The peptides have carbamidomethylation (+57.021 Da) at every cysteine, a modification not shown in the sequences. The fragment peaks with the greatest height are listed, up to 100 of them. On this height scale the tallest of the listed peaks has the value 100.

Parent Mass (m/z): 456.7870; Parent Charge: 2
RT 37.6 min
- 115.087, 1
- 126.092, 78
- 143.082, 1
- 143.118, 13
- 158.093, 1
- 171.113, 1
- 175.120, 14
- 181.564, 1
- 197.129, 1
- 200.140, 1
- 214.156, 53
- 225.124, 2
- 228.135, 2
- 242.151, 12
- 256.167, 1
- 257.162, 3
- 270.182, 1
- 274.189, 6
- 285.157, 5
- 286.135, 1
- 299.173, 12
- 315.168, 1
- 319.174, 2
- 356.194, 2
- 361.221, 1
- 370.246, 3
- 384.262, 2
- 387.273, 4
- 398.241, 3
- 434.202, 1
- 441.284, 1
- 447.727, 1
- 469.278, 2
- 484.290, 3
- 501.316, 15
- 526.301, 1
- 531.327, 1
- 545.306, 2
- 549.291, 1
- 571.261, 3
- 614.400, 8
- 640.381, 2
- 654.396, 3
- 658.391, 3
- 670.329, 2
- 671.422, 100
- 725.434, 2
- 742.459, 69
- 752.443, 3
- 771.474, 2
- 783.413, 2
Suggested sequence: K(ac)AGLNIVR
Certainty: 85%
Competing matches: (ac)-KAGLNIVR (10%)
Formula: C40H73N13O11; Precursor mass error: +4.6 ppm; Matched intensity: 91%; Bond coverage: 7 of 7; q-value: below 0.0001; Stretches of unproven order: none
Fragment ions under the best match:
m/z 126.09: imm(K(ac)-17)
m/z 143.12: a(1)
m/z 158.09: y(1)-17
m/z 171.11: internal GL
m/z 175.12: y(1)
m/z 200.14: internal LN-28
m/z 214.16: a(2)
m/z 225.12: b(2)-17
m/z 228.14: internal LN
m/z 242.15: b(2)
m/z 257.16: y(2)-17
m/z 274.19: y(2)
m/z 285.16: internal GLN
m/z 299.17: b(3)
m/z 356.19: internal AGLN
m/z 361.22: b(7)-17^2+
m/z 370.25: y(3)-17
m/z 387.27: y(3)
m/z 398.24: internal GLNI
m/z 484.29: y(4)-17
m/z 501.32: y(4)
m/z 526.30: b(5)
m/z 614.40: y(5)
m/z 654.40: y(6)-17
m/z 671.42: y(6)
m/z 725.43: y(7)-17
m/z 742.46: y(7)

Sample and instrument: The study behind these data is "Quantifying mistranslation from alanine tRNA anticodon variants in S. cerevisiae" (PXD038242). The analysed material came from Saccharomyces cerevisiae. Conditions of this sample: material: cells; medium: medium lacking leucine and uracil. Digestion: trypsin. MS instrument: Orbitrap Eclipse | fragmentation: HCD.